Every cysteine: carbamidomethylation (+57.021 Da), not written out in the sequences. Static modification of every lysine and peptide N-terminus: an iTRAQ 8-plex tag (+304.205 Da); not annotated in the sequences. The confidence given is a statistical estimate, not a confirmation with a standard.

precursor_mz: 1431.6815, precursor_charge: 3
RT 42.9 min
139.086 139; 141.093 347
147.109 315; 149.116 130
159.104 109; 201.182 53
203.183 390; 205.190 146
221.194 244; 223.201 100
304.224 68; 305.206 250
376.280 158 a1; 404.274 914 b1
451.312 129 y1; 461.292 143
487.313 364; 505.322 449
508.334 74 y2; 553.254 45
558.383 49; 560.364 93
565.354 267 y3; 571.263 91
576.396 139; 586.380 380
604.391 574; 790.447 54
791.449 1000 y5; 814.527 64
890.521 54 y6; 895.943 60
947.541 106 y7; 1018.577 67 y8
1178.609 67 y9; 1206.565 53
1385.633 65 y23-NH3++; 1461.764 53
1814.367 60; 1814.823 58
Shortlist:
#1 VSVPIVSDDECRDAYGQN[Deamidated]DIEDSMICAGVPEGGK at M+1	low
#2 VSVPIVSDDECRDAYGQNDIDDSM[Oxidation]ICAGVPEGGK	very low
#3 VSVPIVSDDECRDAYGQ[Deamidated]NDIEDSMICAGVPEGGK at M+1	very low
Observed mass: 4292.023 Da (M+1 peak)

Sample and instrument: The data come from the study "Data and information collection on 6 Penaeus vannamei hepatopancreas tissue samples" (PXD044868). Organism(s): Penaeus vannamei. Proteolytic enzyme: trypsin. Which instrument? Q Exactive HF.